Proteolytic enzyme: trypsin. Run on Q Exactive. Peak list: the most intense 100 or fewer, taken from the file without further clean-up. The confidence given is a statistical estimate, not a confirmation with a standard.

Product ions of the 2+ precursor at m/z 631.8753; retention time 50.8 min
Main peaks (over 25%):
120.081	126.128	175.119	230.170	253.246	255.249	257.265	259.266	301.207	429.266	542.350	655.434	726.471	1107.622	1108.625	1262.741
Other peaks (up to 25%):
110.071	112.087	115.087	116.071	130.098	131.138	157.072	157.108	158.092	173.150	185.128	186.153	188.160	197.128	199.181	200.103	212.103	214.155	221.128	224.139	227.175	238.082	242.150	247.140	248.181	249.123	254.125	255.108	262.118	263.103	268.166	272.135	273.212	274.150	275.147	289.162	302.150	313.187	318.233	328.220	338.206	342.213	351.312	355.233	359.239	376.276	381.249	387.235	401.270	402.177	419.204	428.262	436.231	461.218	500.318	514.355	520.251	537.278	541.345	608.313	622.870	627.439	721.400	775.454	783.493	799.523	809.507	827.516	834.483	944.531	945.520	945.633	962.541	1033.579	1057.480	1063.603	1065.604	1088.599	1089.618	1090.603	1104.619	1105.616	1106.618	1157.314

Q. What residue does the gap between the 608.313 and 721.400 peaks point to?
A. A gap of 113.087 fits leucine or isoleucine (L/I), residue mass 113.084.

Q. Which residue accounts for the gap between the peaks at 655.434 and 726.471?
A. The match is alanine (A): gap 71.037, residue mass 71.037.

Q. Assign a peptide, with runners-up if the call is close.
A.
#1 [TMT6plex]-AQLIATFNR, probability 99%

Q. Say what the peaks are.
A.
175.119	y1
289.162	y2
436.231	y3
537.278	y4
608.313	y5
721.400	y6
834.483	y7
962.541	y8
301.207	b1
429.266	b2
542.350	b3
655.434	b4
726.471	b5
827.516	b6
157.108	y1-H2O
158.092	y1-NH3
272.135	y2-NH3
419.204	y3-NH3
520.251	y4-NH3
944.531	y8-H2O
945.520	y8-NH3
809.507	b6-H2O
273.212	a1
401.270	a2
514.355	a3
627.439	a4
799.523	a6
622.870	prec-H2O++
1262.741	prec
185.128	int IA
199.181	int LI-CO
214.155	int QL-CO
221.128	int TF-CO
227.175	int LI
242.150	int QL
249.123	int TF
262.118	int FN
355.233	int QLI
112.087	immonium R-NH3
120.081	immonium F
230.170	cleaved tag
126.128	reporter
131.138	reporter

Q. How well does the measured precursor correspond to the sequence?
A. The m/z should be 631.8746 in theory, so the error is +1.2 ppm.

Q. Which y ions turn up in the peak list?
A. y1, y2, y3, y4, y5, y6, y7 and y8.

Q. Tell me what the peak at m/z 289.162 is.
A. That peak, m/z 289.162, is y2: the last 2 residues (NR), charge 1+.